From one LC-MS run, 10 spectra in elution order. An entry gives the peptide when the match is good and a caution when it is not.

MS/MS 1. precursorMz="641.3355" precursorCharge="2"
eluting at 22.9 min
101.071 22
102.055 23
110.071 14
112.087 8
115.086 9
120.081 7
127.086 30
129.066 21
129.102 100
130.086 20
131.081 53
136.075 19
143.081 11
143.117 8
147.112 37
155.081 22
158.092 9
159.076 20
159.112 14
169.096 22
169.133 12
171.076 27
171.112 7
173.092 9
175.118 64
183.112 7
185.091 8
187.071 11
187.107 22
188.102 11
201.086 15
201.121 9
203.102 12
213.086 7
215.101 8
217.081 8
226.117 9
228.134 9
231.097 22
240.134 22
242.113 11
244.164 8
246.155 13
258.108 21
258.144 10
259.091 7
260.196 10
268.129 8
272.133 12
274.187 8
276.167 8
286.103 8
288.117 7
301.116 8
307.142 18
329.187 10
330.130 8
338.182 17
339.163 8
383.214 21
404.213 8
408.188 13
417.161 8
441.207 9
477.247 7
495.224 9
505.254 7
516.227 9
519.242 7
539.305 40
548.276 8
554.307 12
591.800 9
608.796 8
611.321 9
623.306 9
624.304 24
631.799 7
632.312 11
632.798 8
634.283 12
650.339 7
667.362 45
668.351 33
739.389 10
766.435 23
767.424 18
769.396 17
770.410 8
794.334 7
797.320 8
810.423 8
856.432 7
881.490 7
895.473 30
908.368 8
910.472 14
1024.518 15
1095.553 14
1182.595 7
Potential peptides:
1) VSAQ(deam)Q(deam)VQGVHAR [90%]
Elemental formula: C53H88N18O19 | Calculated monoisotopic mass: 1280.6473 Da | Precursor mass error: +7.1 ppm | Source protein: Secreted phosphoprotein 24 (SPP2, Q13103)
Fragment annotation: 101.071 = imm(Q), 110.071 = imm(H), 112.087 = imm(R-NH3), 158.092 = y1-NH3, 159.112 = a2, 169.096 = b2-H2O, 175.118 = y1, 187.107 = b2, 240.134 = b3-H2O, 246.155 = y2, 258.144 = b3, 288.117 = internal-SAQ(deam), 330.130 = internal-AQ(deam)Q(deam), 383.214 = y3, 417.161 = internal-SAQ(deam)Q(deam), 516.227 = b5, 539.305 = y5, 548.276 = y10²⁺, 591.800 = y11²⁺, 650.339 = y6-NH3, 667.362 = y6, 766.435 = y7, 895.473 = y8, 1024.518 = y9, 1095.553 = y10, 1182.595 = y11

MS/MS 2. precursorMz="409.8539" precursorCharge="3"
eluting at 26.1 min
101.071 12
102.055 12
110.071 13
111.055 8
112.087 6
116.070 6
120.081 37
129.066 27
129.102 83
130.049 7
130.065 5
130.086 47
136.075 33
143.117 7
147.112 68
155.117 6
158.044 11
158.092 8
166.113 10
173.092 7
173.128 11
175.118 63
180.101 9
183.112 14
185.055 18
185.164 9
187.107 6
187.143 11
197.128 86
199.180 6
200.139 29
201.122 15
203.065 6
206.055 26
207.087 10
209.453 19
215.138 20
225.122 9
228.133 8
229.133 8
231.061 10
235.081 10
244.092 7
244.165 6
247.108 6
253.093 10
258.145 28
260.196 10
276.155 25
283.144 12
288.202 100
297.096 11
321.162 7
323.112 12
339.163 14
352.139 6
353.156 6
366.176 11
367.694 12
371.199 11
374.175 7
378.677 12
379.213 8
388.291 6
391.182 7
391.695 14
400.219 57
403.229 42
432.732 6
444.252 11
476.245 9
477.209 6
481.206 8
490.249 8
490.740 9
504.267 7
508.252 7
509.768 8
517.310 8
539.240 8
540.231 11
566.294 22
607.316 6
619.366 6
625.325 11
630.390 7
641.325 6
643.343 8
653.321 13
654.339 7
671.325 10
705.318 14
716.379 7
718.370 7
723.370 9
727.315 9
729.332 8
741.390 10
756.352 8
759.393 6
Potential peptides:
1) N(deam)N(deam)QIDHIDEK [90%]
2) NN(deam)Q(deam)IDHIDEK [5%]
The doubt is over which residue is modified.
Elemental formula: C50H78N14O22 | Calculated monoisotopic mass: 1226.5415 Da | Precursor mass error: -1.3 ppm | Source protein: Lumican (LUM, P51884)
Fragment annotation for the first candidate: 101.071 = imm(Q), 102.055 = imm(E), 110.071 = imm(H), 129.102 = y1-H2O, 130.086 = y1-NH3, 147.112 = y1, 203.065 = a2, 231.061 = b2, 258.145 = y2-H2O, 276.155 = y2, 321.162 = y5²⁺, 378.677 = y6²⁺, 391.182 = y3, 490.249 = y8-H2O²⁺, 490.740 = y8-NH3²⁺, 504.267 = y4, 641.325 = y5, 756.352 = y6

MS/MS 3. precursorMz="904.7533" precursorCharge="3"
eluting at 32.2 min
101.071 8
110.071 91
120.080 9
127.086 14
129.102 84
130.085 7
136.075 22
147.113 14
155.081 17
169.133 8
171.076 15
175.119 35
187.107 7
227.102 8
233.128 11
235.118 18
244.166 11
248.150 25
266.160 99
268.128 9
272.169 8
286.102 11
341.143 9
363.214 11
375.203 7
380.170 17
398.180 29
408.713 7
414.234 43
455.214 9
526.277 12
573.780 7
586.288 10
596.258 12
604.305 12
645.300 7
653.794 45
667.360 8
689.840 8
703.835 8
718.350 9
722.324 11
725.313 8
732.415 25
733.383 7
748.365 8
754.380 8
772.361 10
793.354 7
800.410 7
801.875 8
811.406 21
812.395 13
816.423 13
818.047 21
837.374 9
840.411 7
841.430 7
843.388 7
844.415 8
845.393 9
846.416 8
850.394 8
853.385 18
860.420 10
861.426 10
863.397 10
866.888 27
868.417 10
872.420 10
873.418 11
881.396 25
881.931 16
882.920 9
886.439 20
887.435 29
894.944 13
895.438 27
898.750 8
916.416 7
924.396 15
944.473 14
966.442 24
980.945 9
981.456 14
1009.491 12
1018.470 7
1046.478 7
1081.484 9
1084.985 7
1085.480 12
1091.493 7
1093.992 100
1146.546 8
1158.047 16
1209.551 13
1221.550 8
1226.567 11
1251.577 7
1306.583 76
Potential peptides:
1) YPHKPEIN(deam)STTHPGADLQENFC(cam)R [98%]
Elemental formula: C117H174N34O39S | Calculated monoisotopic mass: 2711.2398 Da | Precursor mass error: -0.6 ppm | Source protein: Prothrombin (F2, P00734)
Fragment annotation: 101.071 = imm(Q), 110.071 = imm(H), 120.080 = imm(F), 136.075 = imm(Y), 175.119 = y1, 233.128 = a2, 341.143 = internal-PGAD, 363.214 = internal-PHK, 380.170 = b3-H2O, 398.180 = b3, 455.214 = internal-PEIN(deam), 526.277 = b4, 596.258 = y4, 653.794 = y11²⁺, 703.835 = b12²⁺, 722.324 = y12²⁺, 725.313 = y5, 772.361 = b14-NH3²⁺, 818.047 = y21³⁺, 850.394 = y22³⁺, 866.888 = y15²⁺, 898.750 = p-H2O³⁺, 924.396 = y16²⁺, 966.442 = y7, 980.945 = y17²⁺, 981.456 = y17²⁺ iso1, 1081.484 = y8, 1084.985 = y19-H2O²⁺, 1085.480 = y19-NH3²⁺, 1093.992 = y19²⁺, 1158.047 = y20²⁺, 1226.567 = y21²⁺, 1306.583 = y11

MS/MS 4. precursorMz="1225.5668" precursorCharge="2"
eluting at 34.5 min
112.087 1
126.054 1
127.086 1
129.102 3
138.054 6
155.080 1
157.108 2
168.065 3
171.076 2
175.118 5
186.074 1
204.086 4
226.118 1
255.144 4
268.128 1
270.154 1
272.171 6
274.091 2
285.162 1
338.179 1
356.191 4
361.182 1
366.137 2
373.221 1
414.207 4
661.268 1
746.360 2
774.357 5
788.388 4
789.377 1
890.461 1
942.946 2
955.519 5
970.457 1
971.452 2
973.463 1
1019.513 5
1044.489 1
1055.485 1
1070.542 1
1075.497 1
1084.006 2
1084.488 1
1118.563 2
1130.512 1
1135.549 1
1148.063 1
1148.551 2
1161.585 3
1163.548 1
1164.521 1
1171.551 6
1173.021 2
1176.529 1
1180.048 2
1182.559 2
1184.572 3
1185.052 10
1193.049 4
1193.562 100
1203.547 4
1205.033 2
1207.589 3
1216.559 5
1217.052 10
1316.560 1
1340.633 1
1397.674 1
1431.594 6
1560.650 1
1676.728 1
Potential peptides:
1) RQEC(cam)SIPVC(cam)GQ(deam)DQ(deam)VTVAM(ox)TPR [85%]
2) RQEC(cam)SIPVC(cam)GQ(deam)DQVTVAM(ox)TPR as its M+1 isotope [10%]
Deamidation and a 13C precursor both add about 1 Da.
Elemental formula: C98H164N30O37S3 | Calculated monoisotopic mass: 2449.1036 Da | Precursor mass error: +6.3 ppm | Source protein: Prothrombin (F2, P00734)
Fragment annotation for the first candidate: 112.087 = imm(R-NH3), 157.108 = y1-H2O, 175.118 = y1, 255.144 = y2-NH3, 272.171 = y2, 285.162 = b2, 356.191 = y3-NH3, 373.221 = y3, 414.207 = b3, 661.268 = b5, 746.360 = a6, 774.357 = b6, 890.461 = y8, 955.519 = y9-CH4SO, 1019.513 = y9, 1070.542 = y10-CH4SO, 1130.512 = b9, 1193.562 = p-CH4SO²⁺, 1216.559 = p-H2O²⁺, 1217.052 = p-NH3²⁺, 1316.560 = b11, 1431.594 = b12, 1560.650 = b13

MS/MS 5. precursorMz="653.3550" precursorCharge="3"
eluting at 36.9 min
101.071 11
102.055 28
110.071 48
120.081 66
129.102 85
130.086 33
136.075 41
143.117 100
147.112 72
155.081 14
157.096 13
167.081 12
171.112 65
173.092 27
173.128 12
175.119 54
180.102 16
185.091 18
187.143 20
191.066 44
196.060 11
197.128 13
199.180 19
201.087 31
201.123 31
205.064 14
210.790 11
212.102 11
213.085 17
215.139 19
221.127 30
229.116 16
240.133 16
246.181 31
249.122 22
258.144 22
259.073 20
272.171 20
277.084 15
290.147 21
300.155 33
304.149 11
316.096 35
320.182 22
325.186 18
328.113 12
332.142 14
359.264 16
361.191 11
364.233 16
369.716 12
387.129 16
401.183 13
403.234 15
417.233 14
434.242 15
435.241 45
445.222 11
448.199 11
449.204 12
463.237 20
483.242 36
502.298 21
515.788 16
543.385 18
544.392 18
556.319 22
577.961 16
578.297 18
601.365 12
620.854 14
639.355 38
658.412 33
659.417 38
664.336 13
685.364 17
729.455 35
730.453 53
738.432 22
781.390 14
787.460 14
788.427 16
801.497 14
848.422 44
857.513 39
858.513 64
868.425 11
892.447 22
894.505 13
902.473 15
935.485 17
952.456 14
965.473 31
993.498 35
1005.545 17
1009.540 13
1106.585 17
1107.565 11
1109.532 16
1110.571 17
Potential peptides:
1) IIHGNQ(deam)IATN(deam)GVVHVIDR [45%]
2) IIHGN(deam)QIATN(deam)GVVHVIDR [45%]
The doubt is over which residue is modified.
Source protein: Periostin (POSTN, Q15063)
Fragment annotation for the first candidate: 110.071 = imm(H), 175.119 = y1, 199.180 = a2, 290.147 = y2, 320.182 = y5²⁺, 364.233 = b3, 369.716 = y6²⁺, 403.234 = y3, 502.298 = y4, 577.961 = y16³⁺, 578.297 = y16³⁺ iso1, 639.355 = y5, 664.336 = b6, 738.432 = y6, 894.505 = y8, 1009.540 = y9, 1110.571 = y10

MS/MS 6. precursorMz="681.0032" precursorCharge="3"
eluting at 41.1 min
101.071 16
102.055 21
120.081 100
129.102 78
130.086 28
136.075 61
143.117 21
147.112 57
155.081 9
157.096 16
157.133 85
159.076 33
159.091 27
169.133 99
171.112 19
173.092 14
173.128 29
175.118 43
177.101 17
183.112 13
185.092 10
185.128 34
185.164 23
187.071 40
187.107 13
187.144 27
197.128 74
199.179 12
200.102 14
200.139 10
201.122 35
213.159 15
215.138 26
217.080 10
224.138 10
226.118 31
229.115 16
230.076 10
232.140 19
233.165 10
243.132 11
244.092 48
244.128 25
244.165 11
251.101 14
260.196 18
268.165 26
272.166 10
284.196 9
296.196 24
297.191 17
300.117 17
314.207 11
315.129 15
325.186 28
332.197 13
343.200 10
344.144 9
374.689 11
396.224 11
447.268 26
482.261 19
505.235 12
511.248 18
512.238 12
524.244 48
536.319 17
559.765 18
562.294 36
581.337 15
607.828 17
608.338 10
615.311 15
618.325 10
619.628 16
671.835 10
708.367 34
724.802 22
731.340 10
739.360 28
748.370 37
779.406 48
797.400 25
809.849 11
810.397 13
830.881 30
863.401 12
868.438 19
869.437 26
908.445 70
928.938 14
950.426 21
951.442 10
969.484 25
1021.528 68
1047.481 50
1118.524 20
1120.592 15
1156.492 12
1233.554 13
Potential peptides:
1) AIPVAQDLN(deam)APSDWDSRGK [95%]
Elemental formula: C88H137N25O31 | Calculated monoisotopic mass: 2039.9912 Da | Precursor mass error: -1.7 ppm | Source protein: Osteopontin (SPP1, P10451)
Fragment annotation: 101.071 = imm(Q), 129.102 = y1-H2O, 130.086 = y1-NH3, 147.112 = y1, 157.133 = a2, 159.091 = imm(W), 185.128 = b2, 187.107 = y2-NH3, 224.138 = y4²⁺, 268.165 = internal-PVA, 300.117 = internal-PSD, 315.129 = internal-AQD, 344.144 = internal-DLN(deam), 374.689 = y6²⁺, 396.224 = internal-PVAQ, 447.268 = y4, 511.248 = internal-PVAQD, 524.244 = y9²⁺, 559.765 = y10²⁺, 562.294 = y5, 619.628 = y17³⁺, 731.340 = y13²⁺, 748.370 = y6, 830.881 = y15²⁺, 863.401 = y7, 928.938 = y17²⁺, 950.426 = y8, 1047.481 = y9, 1118.524 = y10, 1233.554 = y11

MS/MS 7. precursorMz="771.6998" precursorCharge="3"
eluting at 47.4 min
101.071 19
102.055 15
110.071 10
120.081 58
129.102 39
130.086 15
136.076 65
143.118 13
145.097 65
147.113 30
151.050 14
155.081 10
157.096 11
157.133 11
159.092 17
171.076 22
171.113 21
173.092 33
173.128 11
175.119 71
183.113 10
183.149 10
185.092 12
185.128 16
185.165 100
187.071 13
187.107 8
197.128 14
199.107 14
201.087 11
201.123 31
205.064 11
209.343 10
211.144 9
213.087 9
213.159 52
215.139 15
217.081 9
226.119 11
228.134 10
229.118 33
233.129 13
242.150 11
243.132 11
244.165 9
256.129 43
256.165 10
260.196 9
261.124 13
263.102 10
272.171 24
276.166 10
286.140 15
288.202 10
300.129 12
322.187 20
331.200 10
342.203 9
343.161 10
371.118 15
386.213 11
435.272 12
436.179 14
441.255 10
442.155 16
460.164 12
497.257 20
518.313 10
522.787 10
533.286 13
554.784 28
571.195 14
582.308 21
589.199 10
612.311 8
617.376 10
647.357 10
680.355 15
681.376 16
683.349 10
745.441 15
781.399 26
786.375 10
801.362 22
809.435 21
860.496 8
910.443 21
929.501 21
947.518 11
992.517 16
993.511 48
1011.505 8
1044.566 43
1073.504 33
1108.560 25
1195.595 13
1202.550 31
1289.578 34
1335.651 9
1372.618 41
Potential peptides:
1) IVEGSDAEIGM(ox)SPWQVM(diox)LFR [20%]
2) IVEGSDAEIGM(ox)SPW(diox)QVMLFR [20%]
3) other [60%]
The doubt is over which residue is modified.
Fragment annotation for the first candidate: 101.071 = imm(Q), 102.055 = imm(E), 120.081 = imm(F), 159.092 = imm(W), 175.119 = y1, 185.165 = a2, 213.159 = b2, 286.140 = internal-VEG, 322.187 = y2, 342.203 = b3, 435.272 = y3, 554.784 = y8²⁺, 801.362 = b8, 1011.505 = y7, 1108.560 = y8, 1195.595 = y9, 1335.651 = y11-CH4SO

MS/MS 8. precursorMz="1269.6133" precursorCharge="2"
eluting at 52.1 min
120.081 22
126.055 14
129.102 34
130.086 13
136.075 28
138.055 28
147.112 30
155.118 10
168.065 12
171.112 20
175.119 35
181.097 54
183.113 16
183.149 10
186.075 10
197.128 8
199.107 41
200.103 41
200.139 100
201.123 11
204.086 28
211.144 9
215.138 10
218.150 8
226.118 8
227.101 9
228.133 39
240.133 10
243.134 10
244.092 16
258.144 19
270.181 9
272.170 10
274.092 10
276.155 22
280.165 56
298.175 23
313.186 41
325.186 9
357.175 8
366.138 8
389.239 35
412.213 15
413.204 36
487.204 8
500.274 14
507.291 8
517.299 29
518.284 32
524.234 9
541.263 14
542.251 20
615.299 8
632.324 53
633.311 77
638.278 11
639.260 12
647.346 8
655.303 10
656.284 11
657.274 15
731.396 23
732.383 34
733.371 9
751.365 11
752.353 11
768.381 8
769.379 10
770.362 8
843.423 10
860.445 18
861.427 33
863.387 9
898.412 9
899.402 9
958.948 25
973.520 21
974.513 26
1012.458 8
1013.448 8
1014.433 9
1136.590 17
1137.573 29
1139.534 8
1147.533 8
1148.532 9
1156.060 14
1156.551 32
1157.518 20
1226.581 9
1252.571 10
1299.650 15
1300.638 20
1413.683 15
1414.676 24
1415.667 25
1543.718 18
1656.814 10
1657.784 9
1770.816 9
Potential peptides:
1) NIPTVNENLEN(deam)YYLEVN(deam)QLEK [40%]
2) NIPTVNENLEN(deam)YYLEVNQ(deam)LEK [35%]
3) NIPTVNENLENYYLEVN(deam)Q(deam)LEK [20%]
The doubt is over which residue is modified.
Source protein: Lumican (LUM, P51884)
Fragment annotation for the first candidate: 129.102 = y1-H2O, 130.086 = y1-NH3, 136.075 = imm(Y), 147.112 = y1, 200.139 = a2, 228.133 = b2, 258.144 = y2-H2O, 276.155 = y2, 280.165 = internal-PTV-H2O, 298.175 = internal-PTV, 325.186 = b3, 357.175 = internal-ENL, 389.239 = y3, 500.274 = y4-NH3, 507.291 = b5-H2O, 517.299 = y4, 541.263 = internal-PTVNE, 615.299 = y5-NH3, 632.324 = y5, 655.303 = internal-PTVNEN, 731.396 = y6, 751.365 = b7-NH3, 768.381 = b7, 843.423 = y7-NH3, 860.445 = y7, 973.520 = y8, 1136.590 = y9, 1147.533 = y19-NH3²⁺, 1156.060 = y19²⁺, 1299.650 = y10, 1414.676 = y11, 1415.667 = y11 iso1, 1543.718 = y12, 1656.814 = y13, 1770.816 = y14

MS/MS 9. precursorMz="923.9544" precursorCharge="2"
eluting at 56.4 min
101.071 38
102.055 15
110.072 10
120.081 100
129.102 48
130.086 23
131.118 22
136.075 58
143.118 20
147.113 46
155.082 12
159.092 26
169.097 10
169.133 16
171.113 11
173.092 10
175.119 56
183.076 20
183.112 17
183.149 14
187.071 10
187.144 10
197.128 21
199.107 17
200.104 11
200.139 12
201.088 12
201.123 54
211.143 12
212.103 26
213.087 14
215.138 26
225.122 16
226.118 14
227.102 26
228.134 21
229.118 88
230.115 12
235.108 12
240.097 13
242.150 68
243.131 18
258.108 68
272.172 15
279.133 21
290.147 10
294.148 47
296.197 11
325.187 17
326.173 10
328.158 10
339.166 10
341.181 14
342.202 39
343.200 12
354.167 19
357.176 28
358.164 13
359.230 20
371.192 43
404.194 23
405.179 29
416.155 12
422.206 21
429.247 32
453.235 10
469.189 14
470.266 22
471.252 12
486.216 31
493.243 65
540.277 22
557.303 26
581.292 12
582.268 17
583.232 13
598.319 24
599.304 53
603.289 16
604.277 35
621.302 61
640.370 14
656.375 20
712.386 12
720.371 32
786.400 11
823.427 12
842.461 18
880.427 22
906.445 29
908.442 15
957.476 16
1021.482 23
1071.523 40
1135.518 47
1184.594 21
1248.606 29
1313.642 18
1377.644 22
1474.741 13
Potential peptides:
1) LDLQEINN(deam)WVQAQM(ox)K [95%]
Elemental formula: C80H127N21O27S | Calculated monoisotopic mass: 1845.8931 Da | Precursor mass error: +0.6 ppm | Source protein: Pigment epithelium-derived factor (SERPINF1, P36955)
Fragment annotation: 101.071 = imm(Q), 102.055 = imm(E), 129.102 = y1-H2O, 130.086 = y1-NH3, 147.113 = y1, 159.092 = imm(W), 201.123 = a2, 229.118 = b2, 294.148 = y2, 328.158 = internal-QAQ, 342.202 = b3, 357.176 = internal-DLQ, 371.192 = internal-LQE, 404.194 = y3-H2O, 405.179 = y3-NH3, 416.155 = internal-NN(deam)W, 422.206 = y3, 429.247 = y4-CH4SO, 453.235 = b4-NH3, 486.216 = internal-DLQE, 493.243 = y4, 557.303 = y5-CH4SO, 581.292 = b5-H2O, 599.304 = b5, 604.277 = y5-NH3, 621.302 = y5, 656.375 = y6-CH4SO, 712.386 = b6, 720.371 = y6, 906.445 = y7, 957.476 = y8-CH4SO, 1021.482 = y8, 1071.523 = y9-CH4SO, 1135.518 = y9, 1248.606 = y10, 1313.642 = y11-CH4SO, 1377.644 = y11

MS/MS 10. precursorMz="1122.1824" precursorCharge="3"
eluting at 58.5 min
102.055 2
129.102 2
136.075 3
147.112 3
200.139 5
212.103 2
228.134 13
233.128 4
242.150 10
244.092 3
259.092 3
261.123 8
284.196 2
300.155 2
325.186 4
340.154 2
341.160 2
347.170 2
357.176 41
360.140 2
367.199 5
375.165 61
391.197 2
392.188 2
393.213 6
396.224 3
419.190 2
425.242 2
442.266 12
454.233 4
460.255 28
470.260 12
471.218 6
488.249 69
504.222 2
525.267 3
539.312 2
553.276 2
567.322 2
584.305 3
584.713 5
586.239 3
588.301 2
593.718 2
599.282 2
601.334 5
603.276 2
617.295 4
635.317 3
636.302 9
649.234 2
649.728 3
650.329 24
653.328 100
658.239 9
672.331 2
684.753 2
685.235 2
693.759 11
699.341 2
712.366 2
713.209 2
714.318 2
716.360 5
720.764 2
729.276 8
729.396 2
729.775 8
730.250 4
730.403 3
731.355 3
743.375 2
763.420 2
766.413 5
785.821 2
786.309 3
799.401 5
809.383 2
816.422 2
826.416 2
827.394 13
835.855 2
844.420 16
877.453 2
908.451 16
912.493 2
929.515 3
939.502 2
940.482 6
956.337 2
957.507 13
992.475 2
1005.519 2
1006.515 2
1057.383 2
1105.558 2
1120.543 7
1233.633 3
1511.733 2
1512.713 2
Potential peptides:
1) QPNC(cam)DDPETEEAALVAIDYIN(deam)QNLPWGYK [75%]
2) QPNC(cam)DDPETEEAALVAIDYINQ(deam)NLPWGYK [15%]
The doubt is over which residue is modified.
Source protein: Alpha-2-HS-glycoprotein (AHSG, P02765)
Fragment annotation for the first candidate: 102.055 = imm(E), 129.102 = y1-H2O, 136.075 = imm(Y), 147.112 = y1, 367.199 = y3, 553.276 = y4, 650.329 = y5, 713.209 = b6-NH3, 730.250 = b6, 763.420 = y6, 877.453 = y7, 956.337 = b8, 1005.519 = y8, 1006.515 = y8 iso1, 1057.383 = b9, 1120.543 = y9, 1233.633 = y10, 1511.733 = y12

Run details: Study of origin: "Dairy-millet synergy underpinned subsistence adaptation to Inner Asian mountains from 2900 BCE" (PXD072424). Taxonomy: Homo sapiens. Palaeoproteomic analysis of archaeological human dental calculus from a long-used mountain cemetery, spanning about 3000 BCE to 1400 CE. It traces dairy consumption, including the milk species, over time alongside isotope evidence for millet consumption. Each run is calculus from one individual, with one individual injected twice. Experimental condition: material: dental calculus; extract: EDTA demineralization, FASP tryptic digest. Protein cleavage by trypsin. The peptides were measured on Q Exactive HF.